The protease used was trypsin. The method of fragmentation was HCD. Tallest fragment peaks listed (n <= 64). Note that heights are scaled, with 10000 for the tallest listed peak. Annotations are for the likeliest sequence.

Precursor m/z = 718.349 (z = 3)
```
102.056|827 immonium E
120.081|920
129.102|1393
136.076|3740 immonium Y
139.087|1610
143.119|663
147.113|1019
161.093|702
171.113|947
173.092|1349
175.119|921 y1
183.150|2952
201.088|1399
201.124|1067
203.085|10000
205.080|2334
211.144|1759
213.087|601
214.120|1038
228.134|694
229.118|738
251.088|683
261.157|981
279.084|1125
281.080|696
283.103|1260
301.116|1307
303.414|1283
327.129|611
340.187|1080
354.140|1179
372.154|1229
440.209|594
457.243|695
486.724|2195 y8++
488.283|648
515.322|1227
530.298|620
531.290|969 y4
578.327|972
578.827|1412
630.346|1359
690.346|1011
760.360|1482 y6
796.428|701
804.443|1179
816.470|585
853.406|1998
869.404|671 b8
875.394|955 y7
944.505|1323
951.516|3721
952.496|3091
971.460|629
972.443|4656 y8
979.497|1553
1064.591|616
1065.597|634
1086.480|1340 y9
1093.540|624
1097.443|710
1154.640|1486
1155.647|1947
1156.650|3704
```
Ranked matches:
1. VPSGTTYYVVNPDNN(deam)ENLR (low, 55%)
2. VPSGTTYYVVNPDN(deam)NENLR (very low, 30%)
The site of the modification is ambiguous.
Observed mass: 2152.025 Da